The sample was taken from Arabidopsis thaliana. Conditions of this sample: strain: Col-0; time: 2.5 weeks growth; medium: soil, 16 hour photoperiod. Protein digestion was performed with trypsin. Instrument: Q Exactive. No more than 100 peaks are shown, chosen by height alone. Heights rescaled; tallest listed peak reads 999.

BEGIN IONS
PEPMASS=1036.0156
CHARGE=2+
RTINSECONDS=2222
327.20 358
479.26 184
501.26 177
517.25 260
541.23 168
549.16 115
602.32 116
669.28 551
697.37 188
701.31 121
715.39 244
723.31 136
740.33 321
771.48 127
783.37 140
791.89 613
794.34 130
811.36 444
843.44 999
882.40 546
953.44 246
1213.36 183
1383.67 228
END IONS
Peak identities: 327.20 (b3) | 501.26 (b4) | 715.39 (b6) | 843.44 (b7) | 1383.67 (b12) | 697.37 (b6-18) | 517.25 (int(C(+71.04)TLQ)) | 541.23 (int(PANEE))
Rank 1: NLVC(+71.04)TLQPANEEQAAAAVSA
Certainty: toss-up